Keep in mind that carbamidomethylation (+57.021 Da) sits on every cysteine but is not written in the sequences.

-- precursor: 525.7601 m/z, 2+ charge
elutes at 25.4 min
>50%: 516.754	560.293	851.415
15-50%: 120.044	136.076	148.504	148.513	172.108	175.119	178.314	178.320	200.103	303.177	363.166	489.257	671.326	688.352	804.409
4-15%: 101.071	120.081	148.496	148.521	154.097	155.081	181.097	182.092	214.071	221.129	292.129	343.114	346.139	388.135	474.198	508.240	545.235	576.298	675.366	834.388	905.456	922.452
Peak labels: 101.071 -> a(1) | 136.076 -> immonium Y | 172.108 -> a(2) | 175.119 -> y(1) | 182.092 -> b(2)-H2O | 200.103 -> b(2) | 292.129 -> YQ internal | 303.177 -> y(2) | 346.139 -> b(3)-NH3 | 363.166 -> b(3) | 474.198 -> b(4)-NH3 | 489.257 -> y(3) | 516.754 -> prec-H2O²⁺ | 545.235 -> b(5)-NH3 | 560.293 -> y(4) | 671.326 -> y(5)-NH3 | 688.352 -> y(5) | 834.388 -> y(6)-NH3 | 851.415 -> y(6) | 922.452 -> y(7)
Likeliest peptide: QAYQAWQR
Chance of being right: 99%
Molecular formula: C47H67N15O13; Theoretical neutral mass: 1049.5043 Da; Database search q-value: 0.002; Precursor neutral mass: 1049.506 Da

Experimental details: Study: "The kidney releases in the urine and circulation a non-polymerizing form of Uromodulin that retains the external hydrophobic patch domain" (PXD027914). Sample conditions: organism: Homo sapiens; method: Orbitrap Fusion Lumos, trypsin digest, EThcD. Peptides were produced with trypsin as the protease. Fragmentation used: HCD.